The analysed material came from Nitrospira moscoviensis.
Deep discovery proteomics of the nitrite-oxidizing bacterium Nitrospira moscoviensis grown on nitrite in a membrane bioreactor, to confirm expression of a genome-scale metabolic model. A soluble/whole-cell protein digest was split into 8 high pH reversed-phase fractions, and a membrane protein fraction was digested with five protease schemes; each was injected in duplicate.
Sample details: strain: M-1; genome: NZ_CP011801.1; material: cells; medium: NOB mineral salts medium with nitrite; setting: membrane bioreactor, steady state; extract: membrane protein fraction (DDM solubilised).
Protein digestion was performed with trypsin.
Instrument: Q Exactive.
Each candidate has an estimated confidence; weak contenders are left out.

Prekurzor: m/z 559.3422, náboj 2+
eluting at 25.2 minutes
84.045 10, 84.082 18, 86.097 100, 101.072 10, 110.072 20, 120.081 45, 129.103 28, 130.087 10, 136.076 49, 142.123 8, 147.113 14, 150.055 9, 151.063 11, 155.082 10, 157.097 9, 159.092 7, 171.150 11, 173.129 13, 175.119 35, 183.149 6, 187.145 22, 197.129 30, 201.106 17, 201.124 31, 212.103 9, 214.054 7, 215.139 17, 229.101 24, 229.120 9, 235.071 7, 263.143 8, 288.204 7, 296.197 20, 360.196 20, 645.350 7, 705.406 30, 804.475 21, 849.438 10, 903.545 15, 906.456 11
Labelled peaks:
84.05  imm(Q-NH3)
86.10  imm(L/I)
101.07  imm(Q)
120.08  imm(F)
173.13  internal TV-CO
175.12  y1
187.15  a2
197.13  b2-H2O
201.12  internal TV
215.14  b2
288.20  y2
296.20  b3-H2O
705.41  y6
804.48  y7
903.55  y8
Best hit: ITVVFAQAIR
Probability correct: 99%
Molecular formula: C52H88N14O13; Calculated mass: 1116.6655 Da; Explained intensity: 54%; Bond coverage: 5 of 9; Taxon: Nitrospira moscoviensis; Order not shown by the fragments: I1-T2, F5-A8